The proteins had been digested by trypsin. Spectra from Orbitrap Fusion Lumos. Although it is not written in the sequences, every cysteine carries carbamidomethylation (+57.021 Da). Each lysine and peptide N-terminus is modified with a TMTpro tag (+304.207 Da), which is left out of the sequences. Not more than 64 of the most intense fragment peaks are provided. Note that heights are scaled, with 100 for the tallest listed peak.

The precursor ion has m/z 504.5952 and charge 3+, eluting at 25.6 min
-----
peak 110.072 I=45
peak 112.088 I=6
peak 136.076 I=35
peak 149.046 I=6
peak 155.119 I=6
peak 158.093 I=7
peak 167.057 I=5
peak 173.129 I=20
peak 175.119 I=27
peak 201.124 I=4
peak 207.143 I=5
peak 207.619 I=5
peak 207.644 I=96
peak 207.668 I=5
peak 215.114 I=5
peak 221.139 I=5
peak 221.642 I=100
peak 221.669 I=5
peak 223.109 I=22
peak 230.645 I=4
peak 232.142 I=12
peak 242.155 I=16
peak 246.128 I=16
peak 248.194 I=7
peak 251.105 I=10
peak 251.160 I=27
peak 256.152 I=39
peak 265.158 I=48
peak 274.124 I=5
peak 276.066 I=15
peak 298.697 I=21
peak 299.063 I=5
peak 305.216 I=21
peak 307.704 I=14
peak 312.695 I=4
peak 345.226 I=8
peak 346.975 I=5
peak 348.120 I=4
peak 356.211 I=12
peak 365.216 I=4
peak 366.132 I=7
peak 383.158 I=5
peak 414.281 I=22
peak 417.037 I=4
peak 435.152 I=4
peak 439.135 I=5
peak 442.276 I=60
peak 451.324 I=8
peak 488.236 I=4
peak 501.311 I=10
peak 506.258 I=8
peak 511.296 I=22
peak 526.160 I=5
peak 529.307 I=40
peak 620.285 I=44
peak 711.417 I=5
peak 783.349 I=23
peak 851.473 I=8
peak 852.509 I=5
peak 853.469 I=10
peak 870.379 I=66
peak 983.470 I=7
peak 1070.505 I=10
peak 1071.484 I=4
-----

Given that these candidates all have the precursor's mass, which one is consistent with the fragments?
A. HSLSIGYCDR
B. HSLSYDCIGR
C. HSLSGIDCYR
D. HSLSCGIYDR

HSLSYDCIGR, listed as B.

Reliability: high
What each peak is: 221.642: b1 2+, 870.379: y7, 442.276: b1, 265.158: b2 2+, 110.072: Imm-H, 620.285: y5, 529.307: b2, 256.152: b2-H2O 2+, 136.076: Imm-Y, 175.119: y1, 783.349: y6, 414.281: a1, 511.296: b2-H2O, 223.109: SY-CO internal, 305.216: intact tag, 173.129: SL-CO internal, 246.128: CI-CO internal, 276.066: DC internal, 356.211: b4-H2O 2+, 232.142: y2, 501.311: a2, 251.105: SY internal, 1070.505: y9, 345.226: y3, 366.132: SYD internal, 983.470: y8, 158.093: y1-NH3, 112.088: Imm-R-NH3, 215.114: y2-NH3, 711.417: b4-H2O, 274.124: CI internal, 526.160: SYDC internal, 201.124: SL internal, 488.236: y4-NH3, 348.120: SYD-H2O internal, 365.216: b4 2+, 312.695: b3-H2O 2+